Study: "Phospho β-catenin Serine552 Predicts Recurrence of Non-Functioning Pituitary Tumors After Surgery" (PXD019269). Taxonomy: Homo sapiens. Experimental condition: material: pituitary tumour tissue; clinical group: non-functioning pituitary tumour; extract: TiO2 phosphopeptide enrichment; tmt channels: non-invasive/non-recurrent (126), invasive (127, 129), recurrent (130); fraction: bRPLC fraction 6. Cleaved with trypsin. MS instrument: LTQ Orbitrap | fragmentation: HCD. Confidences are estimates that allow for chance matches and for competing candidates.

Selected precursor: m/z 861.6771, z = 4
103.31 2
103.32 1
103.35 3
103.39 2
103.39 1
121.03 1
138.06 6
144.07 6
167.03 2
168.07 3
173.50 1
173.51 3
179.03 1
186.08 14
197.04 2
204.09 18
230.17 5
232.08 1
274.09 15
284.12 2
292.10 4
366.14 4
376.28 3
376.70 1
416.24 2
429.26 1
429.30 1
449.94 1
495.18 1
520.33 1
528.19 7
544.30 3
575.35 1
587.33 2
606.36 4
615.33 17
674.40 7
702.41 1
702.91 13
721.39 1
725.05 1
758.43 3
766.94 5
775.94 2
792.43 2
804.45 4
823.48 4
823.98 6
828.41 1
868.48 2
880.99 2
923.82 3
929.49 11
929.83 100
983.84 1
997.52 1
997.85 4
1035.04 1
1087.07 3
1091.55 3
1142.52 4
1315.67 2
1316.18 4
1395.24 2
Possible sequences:
  [TMT6plex]-GEAGAPGEEDIQGPTK[TMT6plex]ADTEK[TMT6plex], carrying O-linked sugar of composition HexNAc1Hex1NeuAc1 (+656.228 Da) at an undetermined site (0.90)
Measured neutral mass: 3442.679 Da
Interpreted peaks: HexNAc fragment oxonium = 138.06, HexNAc fragment oxonium = 144.07, HexNAc-2H2O oxonium = 168.07, HexNAc-H2O oxonium = 186.08, HexNAc oxonium = 204.09, cleaved tag = 230.17, NeuAc-H2O oxonium = 274.09, int. PGE = 284.12, NeuAc oxonium = 292.10, HexHexNAc oxonium = 366.14, y(1) = 376.28, b(2) = 416.24, y(8)^3+ = 449.94, int. PGEED = 528.19, b(4) = 544.30, y(6)^2+ = 575.35, a(5) = 587.33, y(3) = 606.36, b(5) = 615.33, y(8)^2+ = 674.40, y(9)^2+ = 702.91, y(4) = 721.39, y(16)^3+ = 725.05, y(10)-NH3^2+ = 758.43, y(10)^2+ = 766.94, y(5) = 792.43, y(11)^2+ = 823.48, y(11)^2+ M+1 = 823.98, y(12)^2+ = 880.99, Y0^3+ = 929.83, Y1^3+ = 997.52, Y1^3+ M+1 = 997.85, y(16)^2+ = 1087.07, b(18)^2+ = 1091.55, b(10) = 1142.52